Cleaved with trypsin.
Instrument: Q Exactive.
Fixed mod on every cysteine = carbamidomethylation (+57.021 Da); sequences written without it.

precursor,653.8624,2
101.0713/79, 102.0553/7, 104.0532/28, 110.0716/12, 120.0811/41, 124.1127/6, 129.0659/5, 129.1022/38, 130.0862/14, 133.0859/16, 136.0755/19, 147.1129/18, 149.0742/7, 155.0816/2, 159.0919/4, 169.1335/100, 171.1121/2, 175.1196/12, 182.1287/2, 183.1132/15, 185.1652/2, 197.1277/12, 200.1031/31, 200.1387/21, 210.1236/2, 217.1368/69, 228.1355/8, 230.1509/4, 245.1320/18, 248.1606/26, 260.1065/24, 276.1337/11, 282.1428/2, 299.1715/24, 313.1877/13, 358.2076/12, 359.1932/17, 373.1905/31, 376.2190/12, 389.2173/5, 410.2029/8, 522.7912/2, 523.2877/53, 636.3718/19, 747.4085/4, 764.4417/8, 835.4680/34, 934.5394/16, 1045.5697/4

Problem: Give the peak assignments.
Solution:
101.0713 Q immonium
217.1368 a2
523.2877 y4
120.0811 F immonium
129.1022 y1-H2O
835.4680 y7
200.1031 int. AQ
373.1905 b3
104.0532 M immonium
248.1606 y2
299.1715 int. QVA
260.1065 int. MQ
200.1387 int. QV-CO
636.3718 y5
147.1129 y1
245.1320 b2
359.1932 y3-NH3
934.5394 y8
130.0862 y1-NH3
313.1877 int. AQI
358.2076 y3-H2O
376.2190 y3
276.1337 int. FQ
228.1355 int. QV
389.2173 int. QIF
1045.5697 y9-NH3
747.4085 y6-NH3
230.1509 y2-H2O
522.7912 y9-H2O 2+
171.1121 int. VA

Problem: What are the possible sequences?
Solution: LMQVAQIFQTK, 99%

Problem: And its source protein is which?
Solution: Pleckstrin homology (PH) domain-containing protein (DL4605C, F4JNE2), residues 777 to 787 (other genes whose proteins hold it: 4).

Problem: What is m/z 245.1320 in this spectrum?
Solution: The peak at m/z 245.1320 comes from b2, that is, the first 2 residues (LM), charge 1+.

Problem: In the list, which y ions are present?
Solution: y1, y2, y3, y4, y5, y7 and y8.